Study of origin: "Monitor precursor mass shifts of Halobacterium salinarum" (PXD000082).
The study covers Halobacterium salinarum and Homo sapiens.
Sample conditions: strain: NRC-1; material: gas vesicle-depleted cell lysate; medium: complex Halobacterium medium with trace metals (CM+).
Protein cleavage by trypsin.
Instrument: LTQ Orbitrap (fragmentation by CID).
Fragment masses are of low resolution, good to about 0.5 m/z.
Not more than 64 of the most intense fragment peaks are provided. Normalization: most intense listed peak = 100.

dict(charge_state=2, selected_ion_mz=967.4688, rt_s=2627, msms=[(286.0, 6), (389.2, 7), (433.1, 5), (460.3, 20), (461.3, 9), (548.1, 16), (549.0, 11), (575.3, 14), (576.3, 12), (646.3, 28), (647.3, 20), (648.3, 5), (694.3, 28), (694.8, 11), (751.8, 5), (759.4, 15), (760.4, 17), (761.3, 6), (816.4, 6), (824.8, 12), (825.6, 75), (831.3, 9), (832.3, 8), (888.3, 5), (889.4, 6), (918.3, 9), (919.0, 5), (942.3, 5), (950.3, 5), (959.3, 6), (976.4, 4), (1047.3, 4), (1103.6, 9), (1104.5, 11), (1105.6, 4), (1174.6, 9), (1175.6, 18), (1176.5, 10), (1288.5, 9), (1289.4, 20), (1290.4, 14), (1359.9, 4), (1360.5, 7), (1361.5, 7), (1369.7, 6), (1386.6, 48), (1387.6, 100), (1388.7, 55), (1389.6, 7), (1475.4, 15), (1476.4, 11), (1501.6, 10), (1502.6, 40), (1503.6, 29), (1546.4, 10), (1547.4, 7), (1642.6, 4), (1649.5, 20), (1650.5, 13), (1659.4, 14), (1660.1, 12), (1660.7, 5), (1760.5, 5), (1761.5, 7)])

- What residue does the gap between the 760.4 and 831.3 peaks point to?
  The distance between the peaks is 70.9, which fits the residue mass of alanine (A), 71.0.

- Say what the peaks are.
  389.2 [y3], 460.3 [y4], 575.3 [y5], 646.3 [y6], 759.4 [y7], 888.3 [y8], 1103.6 [y10], 1174.6 [y11], 1289.4 [y12], 1386.6 [y13], 694.3 [y13(2+)], 1501.6 [y14], 824.8 [y15(2+)], 918.3 [y16(2+)], 286.0 [b2], 433.1 [b3], 548.1 [b4], 760.4 [b6], 831.3 [b7], 959.3 [b8], 1175.6 [b10], 1288.5 [b11], 1369.7 [y13-NH3], 942.3 [b8-NH3], 761.3 [b6 M+1], 1176.5 [b10 M+1], 1290.4 [y12 M+1]

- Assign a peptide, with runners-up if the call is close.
  VWFDPDAQSEIADAITR, secure, 99%

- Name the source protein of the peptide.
  Large ribosomal subunit protein eL19 (rpl19e, Q9HPB6, Halobacterium salinarum), residues 22 to 38.

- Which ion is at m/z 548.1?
  m/z 548.1: b4, the first 4 residues (VWFD), charge 1+.